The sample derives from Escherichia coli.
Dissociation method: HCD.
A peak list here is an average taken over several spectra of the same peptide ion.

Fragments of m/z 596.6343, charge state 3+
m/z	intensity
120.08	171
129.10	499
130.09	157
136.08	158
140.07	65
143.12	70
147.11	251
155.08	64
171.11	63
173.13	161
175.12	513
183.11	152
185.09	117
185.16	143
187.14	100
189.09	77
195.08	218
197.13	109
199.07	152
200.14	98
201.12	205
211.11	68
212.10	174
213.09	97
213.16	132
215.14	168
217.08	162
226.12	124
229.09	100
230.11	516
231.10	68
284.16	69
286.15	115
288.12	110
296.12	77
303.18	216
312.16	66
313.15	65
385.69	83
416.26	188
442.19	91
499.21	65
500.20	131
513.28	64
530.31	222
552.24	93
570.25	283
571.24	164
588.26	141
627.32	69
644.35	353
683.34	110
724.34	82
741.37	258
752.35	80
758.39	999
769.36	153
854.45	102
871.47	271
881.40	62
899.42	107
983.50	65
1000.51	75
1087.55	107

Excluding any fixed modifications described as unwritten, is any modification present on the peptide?
No.

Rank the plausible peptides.
QTTEGALSEINNNLQR
How sure: 99%
Competing matches: nothing close

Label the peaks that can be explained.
{"175.12": "y1", "303.18": "y2", "416.26": "y3", "530.31": "y4", "644.35": "y5", "758.39": "y6", "871.47": "y7", "1000.51": "y8", "1087.55": "y9", "230.11": "b2", "588.26": "b6", "286.15": "y2-NH3", "513.28": "y4-NH3", "627.32": "y5-NH3", "741.37": "y6-NH3", "854.45": "y7-NH3", "983.50": "y8-NH3", "212.10": "b2-H2O", "213.09": "b2-NH3", "442.19": "b4-H2O", "499.21": "b5-H2O", "500.20": "b5-NH3", "570.25": "b6-H2O", "571.24": "b6-NH3", "683.34": "b7-H2O", "899.42": "b9-H2O", "173.13": "int(LS-CO)", "183.11": "int(LS-H2O)", "189.09": "int(SE-CO)", "199.07": "int(SE-H2O)", "201.12": "int(LS)", "217.08": "int(SE)", "229.09": "int(NN)", "231.10": "int(TE)", "288.12": "int(TEG)"}

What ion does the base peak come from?
The peak at m/z 758.39 is assigned to y6, which represents the last 6 residues (NNNLQR), charge 1+.